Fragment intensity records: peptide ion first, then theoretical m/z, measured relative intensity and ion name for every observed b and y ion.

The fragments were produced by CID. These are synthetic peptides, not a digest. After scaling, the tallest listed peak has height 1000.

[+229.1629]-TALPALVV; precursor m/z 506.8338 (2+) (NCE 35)
> Mz 217.155 Int 200 = y2+
> Mz 515.339 Int 200 = b3+
> Mz 683.429 Int 200 = b5+
> Mz 796.513 Int 1000 = b6+

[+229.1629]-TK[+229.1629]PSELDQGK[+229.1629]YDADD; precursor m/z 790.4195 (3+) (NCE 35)
> Mz 331.218 Int 30 = b1+
> Mz 344.742 Int 40 = b2++
> Mz 436.784 Int 20 = b4++
> Mz 501.305 Int 140 = b5++
> Mz 557.847 Int 70 = b6++
> Mz 615.361 Int 760 = b7++
> Mz 684.828 Int 1000 = y10++
> Mz 688.476 Int 30 = b2+
> Mz 707.901 Int 170 = b9++
> Mz 841.391 Int 10 = y13++
> Mz 886.530 Int 20 = b10++
> Mz 955.457 Int 10 = y6+
> Mz 1001.603 Int 20 = b5+
> Mz 1012.478 Int 50 = y7+
> Mz 1020.020 Int 10 = y14++
> Mz 1025.575 Int 10 = b12++
> Mz 1061.093 Int 20 = b13++
> Mz 1114.687 Int 10 = b6+
> Mz 1140.537 Int 80 = y8+
> Mz 1229.714 Int 20 = b7+
> Mz 1255.564 Int 30 = y9+
> Mz 1368.648 Int 20 = y10+
> Mz 1681.775 Int 20 = y13+

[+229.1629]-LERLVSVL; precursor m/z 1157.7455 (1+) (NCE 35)
> Mz 343.254 Int 40 = b1+
> Mz 472.297 Int 140 = b2+
> Mz 628.398 Int 250 = b3+
> Mz 686.456 Int 670 = y6+
> Mz 741.482 Int 90 = b4+
> Mz 815.499 Int 70 = y7+
> Mz 840.550 Int 150 = b5+
> Mz 927.582 Int 240 = b6+
> Mz 1026.651 Int 1000 = b7+